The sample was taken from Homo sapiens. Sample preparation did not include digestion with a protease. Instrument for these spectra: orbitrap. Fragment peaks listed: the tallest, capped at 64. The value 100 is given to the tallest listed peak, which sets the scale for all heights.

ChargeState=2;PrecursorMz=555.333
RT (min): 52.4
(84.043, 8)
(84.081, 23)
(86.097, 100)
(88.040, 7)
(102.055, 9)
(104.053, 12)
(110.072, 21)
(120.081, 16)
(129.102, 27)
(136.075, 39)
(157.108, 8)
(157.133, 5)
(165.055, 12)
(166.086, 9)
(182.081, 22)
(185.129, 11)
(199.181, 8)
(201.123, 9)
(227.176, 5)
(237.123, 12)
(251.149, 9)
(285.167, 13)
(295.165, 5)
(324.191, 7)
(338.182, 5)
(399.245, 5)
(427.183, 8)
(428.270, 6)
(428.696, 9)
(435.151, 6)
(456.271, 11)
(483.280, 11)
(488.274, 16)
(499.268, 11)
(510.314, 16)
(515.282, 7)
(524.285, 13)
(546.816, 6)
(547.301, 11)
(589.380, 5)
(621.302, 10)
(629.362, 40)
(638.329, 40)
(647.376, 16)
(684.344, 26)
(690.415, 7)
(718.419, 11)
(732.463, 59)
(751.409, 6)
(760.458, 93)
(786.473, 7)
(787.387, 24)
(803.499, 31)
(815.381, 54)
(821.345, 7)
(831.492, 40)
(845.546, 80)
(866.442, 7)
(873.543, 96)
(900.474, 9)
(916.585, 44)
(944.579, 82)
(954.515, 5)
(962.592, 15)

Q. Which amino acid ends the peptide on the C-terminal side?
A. Phenylalanine, written F.

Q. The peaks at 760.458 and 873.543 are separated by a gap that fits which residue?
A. It works out to 113.085, which fits leucine or isoleucine (L/I) (residue mass 113.084).

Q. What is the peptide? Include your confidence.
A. RQPKHLLAF (secure)

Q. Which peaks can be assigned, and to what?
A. imm(L/I) = 86.097; b7 = 873.543; b6 = 760.458; b8 = 944.579; a7 = 845.546; a6 = 732.463; a8 = 916.585; b5-H2O = 629.362; imm(K-NH3) = 84.081; imm(H) = 110.072; b4 = 510.314; b5 = 647.376; imm(F) = 120.081; b2 = 285.167; y2 = 237.123; y1 = 166.086; imm(Q-NH3) = 84.043; b5++ = 324.191; parent-NH3++ = 546.816; b7-H2O++ = 428.270; internal PKHLL = 589.380

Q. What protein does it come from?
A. Eukaryotic translation initiation factor 2 subunit 2 (EIF2S2, P20042), residues 231 to 239.

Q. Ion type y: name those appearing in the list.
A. y1 and y2.